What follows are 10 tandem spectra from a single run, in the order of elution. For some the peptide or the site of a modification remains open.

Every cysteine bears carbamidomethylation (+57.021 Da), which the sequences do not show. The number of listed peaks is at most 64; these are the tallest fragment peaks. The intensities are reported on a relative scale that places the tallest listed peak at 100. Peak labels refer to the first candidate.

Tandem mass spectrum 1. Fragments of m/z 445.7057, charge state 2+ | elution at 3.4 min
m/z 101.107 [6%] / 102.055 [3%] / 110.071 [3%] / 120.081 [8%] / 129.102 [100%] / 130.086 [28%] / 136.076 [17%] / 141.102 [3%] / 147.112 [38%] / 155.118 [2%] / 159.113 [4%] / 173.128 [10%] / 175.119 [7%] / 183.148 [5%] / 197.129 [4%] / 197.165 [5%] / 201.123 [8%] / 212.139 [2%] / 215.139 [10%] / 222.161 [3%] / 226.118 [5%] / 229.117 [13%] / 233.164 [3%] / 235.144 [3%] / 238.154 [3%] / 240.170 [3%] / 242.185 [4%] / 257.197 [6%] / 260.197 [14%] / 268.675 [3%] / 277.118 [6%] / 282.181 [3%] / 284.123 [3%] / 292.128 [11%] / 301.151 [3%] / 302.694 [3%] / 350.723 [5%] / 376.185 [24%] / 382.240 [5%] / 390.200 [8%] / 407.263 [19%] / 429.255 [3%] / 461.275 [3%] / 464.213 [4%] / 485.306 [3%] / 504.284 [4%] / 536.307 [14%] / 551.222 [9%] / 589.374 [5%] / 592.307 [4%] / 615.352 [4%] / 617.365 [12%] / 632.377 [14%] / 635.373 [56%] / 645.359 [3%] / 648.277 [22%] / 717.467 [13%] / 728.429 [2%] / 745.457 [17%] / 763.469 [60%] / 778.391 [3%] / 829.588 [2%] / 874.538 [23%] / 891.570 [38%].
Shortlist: no peptide assigned

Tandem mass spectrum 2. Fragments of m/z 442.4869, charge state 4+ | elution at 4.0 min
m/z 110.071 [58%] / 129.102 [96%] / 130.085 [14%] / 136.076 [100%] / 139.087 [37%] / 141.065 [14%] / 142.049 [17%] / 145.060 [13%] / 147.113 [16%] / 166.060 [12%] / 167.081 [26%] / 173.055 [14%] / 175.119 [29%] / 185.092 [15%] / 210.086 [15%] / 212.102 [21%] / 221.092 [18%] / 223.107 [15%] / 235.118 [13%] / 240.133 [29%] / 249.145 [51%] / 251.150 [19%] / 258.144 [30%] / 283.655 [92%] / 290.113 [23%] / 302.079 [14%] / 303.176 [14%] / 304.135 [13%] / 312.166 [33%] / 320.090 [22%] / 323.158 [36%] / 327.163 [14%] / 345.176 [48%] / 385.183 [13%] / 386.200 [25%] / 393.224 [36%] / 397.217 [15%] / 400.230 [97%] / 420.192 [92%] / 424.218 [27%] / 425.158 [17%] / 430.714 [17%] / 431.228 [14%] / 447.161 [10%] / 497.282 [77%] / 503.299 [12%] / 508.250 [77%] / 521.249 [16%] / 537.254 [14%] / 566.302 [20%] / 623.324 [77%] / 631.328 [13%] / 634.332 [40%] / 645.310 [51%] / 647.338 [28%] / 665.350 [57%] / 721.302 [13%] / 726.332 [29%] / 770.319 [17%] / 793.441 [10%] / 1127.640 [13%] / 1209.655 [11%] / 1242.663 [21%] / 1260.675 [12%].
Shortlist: no reliable match

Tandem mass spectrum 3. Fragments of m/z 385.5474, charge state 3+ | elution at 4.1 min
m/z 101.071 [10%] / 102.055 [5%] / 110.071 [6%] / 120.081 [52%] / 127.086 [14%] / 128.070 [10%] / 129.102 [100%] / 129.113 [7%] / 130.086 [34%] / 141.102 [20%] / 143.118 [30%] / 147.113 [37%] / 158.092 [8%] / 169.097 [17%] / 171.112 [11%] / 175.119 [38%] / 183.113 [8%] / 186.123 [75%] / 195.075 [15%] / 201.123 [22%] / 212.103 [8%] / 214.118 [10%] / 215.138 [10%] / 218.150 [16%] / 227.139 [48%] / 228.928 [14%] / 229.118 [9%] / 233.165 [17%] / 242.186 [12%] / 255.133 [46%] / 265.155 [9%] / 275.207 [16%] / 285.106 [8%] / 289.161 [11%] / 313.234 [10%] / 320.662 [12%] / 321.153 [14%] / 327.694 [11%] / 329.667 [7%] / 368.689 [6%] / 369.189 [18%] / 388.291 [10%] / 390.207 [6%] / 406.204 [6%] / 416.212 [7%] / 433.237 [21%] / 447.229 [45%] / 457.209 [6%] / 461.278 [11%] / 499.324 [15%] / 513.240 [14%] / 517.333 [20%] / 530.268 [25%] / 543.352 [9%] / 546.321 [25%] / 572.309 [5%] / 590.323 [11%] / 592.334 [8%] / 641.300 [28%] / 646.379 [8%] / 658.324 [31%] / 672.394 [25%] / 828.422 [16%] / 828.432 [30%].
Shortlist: unknown

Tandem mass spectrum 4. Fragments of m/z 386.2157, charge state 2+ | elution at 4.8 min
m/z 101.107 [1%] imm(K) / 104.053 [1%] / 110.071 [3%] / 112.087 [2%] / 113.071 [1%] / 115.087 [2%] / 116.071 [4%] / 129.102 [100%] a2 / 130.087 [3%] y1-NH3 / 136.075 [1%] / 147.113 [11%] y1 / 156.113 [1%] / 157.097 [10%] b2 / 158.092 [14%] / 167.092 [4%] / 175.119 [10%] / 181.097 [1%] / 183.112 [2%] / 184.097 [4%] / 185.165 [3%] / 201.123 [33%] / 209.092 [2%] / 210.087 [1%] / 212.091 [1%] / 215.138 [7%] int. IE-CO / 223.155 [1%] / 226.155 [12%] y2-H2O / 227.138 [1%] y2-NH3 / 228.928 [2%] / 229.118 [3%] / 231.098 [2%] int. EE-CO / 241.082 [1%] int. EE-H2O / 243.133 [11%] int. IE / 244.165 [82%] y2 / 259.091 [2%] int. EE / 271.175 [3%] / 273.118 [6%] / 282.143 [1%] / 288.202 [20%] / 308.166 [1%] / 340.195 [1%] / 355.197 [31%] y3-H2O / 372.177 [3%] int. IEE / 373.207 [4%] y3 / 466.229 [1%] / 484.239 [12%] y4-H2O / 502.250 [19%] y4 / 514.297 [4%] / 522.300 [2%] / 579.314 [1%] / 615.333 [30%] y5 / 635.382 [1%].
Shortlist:
1. GVIEEPK (prob. 90%)

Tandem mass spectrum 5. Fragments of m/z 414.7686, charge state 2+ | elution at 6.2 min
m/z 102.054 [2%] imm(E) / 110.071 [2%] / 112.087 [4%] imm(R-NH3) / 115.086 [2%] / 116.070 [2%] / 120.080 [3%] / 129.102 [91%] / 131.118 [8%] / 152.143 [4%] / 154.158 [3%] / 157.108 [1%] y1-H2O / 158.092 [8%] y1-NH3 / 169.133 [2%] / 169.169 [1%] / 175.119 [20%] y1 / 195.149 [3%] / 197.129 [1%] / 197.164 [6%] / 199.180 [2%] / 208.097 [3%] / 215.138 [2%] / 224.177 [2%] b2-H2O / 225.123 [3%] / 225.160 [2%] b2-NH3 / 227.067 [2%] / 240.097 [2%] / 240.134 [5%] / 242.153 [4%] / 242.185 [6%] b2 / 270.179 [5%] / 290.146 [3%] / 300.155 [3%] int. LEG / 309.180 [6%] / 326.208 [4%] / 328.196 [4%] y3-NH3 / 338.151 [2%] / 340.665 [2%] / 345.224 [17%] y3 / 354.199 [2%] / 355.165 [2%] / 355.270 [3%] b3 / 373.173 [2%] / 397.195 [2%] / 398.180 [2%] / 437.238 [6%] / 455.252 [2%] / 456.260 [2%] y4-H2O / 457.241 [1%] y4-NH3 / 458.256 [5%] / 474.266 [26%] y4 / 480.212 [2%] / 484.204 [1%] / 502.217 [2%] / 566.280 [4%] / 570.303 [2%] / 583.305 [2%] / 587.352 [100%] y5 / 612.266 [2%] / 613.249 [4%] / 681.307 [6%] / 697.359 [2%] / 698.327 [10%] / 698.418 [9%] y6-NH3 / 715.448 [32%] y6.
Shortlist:
1. LKLEGLR (prob. 80%)

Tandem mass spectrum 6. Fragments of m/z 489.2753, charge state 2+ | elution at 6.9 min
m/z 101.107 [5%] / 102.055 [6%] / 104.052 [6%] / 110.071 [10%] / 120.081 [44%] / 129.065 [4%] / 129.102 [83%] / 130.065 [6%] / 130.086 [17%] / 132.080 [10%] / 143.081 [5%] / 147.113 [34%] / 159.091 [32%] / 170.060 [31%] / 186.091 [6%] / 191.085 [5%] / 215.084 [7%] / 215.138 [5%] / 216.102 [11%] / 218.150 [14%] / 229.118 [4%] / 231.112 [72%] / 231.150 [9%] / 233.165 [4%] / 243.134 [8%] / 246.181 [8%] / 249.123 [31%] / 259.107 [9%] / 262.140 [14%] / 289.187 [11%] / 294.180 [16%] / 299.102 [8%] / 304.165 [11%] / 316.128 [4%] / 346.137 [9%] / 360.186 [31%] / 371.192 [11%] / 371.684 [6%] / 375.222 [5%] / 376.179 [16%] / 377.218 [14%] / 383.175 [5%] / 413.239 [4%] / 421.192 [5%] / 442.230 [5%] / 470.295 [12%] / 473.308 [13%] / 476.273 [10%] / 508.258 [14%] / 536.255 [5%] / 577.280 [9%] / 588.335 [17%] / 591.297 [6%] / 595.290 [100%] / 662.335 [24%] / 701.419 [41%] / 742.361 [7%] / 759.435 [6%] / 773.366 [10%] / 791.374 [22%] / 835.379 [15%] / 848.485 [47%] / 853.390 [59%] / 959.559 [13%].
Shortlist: no confident match
Several fragments fit a peptide of similar m/z: KFIDIAAAK/2 at m/z 488.79, with y1 (147.113), y2 (218.150), y3 (289.187), y5 (473.308), y6 (588.335), y7 (701.419), b7 (759.435), y8 (848.485)

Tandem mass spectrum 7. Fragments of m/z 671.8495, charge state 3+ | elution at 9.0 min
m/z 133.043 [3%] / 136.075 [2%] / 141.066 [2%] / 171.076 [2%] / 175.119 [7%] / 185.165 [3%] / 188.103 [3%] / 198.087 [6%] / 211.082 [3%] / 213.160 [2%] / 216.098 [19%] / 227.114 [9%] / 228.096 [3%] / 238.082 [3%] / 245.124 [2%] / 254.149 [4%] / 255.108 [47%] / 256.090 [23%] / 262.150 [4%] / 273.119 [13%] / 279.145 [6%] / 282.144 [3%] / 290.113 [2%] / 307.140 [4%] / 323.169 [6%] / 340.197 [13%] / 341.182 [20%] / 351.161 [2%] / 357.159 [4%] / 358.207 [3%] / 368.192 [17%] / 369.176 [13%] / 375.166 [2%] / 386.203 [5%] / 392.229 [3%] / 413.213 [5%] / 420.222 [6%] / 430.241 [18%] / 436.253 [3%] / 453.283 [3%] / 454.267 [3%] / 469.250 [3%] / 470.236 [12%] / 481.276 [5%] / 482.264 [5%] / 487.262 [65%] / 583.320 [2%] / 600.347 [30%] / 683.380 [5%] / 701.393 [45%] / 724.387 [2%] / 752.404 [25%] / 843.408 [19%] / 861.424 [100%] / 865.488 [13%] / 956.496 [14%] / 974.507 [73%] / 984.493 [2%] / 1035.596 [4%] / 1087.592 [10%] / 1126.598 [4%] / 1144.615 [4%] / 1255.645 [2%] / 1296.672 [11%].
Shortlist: none found

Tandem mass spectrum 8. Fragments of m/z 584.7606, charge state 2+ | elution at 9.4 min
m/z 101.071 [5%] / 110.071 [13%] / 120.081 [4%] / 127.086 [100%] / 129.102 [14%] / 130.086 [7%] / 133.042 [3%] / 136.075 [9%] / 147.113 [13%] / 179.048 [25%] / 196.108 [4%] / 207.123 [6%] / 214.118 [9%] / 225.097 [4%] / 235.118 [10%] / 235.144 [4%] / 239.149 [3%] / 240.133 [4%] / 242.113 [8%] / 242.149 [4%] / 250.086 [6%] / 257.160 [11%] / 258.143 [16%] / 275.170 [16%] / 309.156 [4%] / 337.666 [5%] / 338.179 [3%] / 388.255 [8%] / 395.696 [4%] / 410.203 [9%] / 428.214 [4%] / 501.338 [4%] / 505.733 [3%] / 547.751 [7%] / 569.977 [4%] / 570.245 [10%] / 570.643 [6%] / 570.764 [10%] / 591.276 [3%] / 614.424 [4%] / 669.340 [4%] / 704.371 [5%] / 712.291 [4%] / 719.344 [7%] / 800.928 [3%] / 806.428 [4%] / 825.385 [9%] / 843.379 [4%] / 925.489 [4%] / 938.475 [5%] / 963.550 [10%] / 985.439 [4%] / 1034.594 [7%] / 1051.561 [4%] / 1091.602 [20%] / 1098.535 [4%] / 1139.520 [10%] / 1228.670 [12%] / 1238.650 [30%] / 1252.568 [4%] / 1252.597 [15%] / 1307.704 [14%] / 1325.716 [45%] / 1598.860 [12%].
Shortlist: no peptide assigned

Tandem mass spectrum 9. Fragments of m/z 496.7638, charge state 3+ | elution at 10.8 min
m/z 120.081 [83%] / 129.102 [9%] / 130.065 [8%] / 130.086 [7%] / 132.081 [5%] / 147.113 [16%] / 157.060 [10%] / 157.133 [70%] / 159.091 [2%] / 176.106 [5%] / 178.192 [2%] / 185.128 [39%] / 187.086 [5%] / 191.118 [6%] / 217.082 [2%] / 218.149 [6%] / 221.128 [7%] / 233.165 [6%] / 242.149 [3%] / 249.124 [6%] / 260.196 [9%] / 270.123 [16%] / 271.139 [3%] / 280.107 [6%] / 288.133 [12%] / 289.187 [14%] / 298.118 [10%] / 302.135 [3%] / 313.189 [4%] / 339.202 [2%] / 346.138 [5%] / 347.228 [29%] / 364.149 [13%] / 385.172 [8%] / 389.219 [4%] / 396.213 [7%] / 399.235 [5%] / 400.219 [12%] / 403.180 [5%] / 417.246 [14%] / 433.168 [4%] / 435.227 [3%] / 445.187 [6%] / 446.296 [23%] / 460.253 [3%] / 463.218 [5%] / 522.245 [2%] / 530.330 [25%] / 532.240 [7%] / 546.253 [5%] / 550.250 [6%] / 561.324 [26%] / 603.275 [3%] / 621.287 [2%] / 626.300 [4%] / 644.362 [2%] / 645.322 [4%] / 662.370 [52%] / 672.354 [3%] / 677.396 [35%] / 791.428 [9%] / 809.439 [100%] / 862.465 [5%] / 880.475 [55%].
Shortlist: no reliable match

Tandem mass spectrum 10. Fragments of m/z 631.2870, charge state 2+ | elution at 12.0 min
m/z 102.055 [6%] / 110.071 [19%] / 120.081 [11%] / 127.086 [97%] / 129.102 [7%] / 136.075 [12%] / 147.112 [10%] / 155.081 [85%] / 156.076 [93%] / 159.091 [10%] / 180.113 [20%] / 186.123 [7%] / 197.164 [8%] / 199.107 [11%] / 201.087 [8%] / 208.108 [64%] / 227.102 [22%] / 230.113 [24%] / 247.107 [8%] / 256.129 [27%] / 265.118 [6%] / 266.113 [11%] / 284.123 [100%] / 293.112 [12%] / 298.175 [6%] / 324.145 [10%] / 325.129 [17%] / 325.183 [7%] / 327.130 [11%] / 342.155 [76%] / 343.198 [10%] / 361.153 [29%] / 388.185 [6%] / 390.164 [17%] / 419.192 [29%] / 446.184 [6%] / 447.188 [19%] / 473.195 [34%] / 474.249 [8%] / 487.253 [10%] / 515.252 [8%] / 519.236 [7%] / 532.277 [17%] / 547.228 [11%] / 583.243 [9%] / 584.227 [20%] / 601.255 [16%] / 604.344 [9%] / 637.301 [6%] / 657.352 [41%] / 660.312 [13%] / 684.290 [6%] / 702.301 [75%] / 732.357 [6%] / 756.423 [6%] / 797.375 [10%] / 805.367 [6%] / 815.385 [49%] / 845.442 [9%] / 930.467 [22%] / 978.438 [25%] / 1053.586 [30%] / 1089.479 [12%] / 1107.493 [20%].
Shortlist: not identified

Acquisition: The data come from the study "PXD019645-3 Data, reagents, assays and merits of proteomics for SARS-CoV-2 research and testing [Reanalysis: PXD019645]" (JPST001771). Sample conditions: material: cells. Peptides were produced with trypsin as the protease. Note that the instrument was Orbitrap Fusion Lumos.